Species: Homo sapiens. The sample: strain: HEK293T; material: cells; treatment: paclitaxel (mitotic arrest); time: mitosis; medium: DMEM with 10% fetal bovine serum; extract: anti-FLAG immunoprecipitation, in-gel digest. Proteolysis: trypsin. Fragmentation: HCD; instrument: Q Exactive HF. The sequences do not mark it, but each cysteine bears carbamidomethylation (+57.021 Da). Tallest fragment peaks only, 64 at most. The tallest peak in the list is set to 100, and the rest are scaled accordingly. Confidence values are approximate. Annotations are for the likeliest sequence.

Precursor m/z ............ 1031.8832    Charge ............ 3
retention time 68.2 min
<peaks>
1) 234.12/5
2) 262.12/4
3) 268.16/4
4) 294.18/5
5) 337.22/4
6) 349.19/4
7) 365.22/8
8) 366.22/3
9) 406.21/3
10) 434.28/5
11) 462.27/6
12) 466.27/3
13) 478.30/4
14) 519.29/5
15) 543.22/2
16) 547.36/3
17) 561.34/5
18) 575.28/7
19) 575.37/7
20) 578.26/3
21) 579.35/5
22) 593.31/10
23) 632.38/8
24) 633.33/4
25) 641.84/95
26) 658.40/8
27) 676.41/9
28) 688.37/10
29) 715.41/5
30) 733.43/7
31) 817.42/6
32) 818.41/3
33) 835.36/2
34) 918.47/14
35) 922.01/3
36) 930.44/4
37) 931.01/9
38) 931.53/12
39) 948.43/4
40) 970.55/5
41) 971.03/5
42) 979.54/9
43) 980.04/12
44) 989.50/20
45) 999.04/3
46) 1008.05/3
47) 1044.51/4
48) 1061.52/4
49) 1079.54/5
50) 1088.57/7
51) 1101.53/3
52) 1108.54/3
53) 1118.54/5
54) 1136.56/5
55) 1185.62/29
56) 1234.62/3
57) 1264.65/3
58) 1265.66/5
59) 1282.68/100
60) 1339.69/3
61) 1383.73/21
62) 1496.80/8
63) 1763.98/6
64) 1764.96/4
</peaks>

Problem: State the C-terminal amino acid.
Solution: Arginine (R)

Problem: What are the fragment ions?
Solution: [(688.37, "y_6+"), (817.42, "y_7+ +E"), (918.47, "y_8+ +T"), (989.50, "y_9+ +A"), (1088.57, "y_10+ +V"), (1185.62, "y_11+ +P"), (593.31, "y_11++"), (1282.68, "y_12+ +P"), (641.84, "y_12++"), (1383.73, "y_13+ +T"), (1496.80, "y_14+ +L"), (1763.98, "y_17+ +PGL"), (931.01, "y_18++ +P"), (979.54, "y_19++ +P"), (1008.05, "y_20++ +G"), (262.12, "b_2+ +NF"), (578.26, "b_6+"), (1079.54, "b_11+"), (1136.56, "b_12+ +G"), (1264.65, "y_12-H2O+"), (1265.66, "y_12-NH3+"), (633.33, "y_12-NH3++"), (922.01, "y_18-H2O++"), (970.55, "y_19-H2O++"), (971.03, "y_19-NH3++"), (999.04, "y_20-H2O++"), (835.36, "b_9-H2O+"), (948.43, "b_10-H2O+"), (1061.52, "b_11-H2O+"), (1118.54, "b_12-H2O+"), (234.12, "a_2+"), (268.16, "int LGP"), (294.18, "int PPV"), (349.19, "int GPPP"), (365.22, "int LGPP"), (462.27, "int PPPGL"), (466.27, "int PPVAT"), (478.30, "int PPGLL"), (579.35, "int PPGLLT"), (980.04, "y_19++ 13C")]

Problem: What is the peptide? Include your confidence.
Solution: NFSGTASTSLLGPPPGLLTPPVATELSQNAR
Reliability: near certain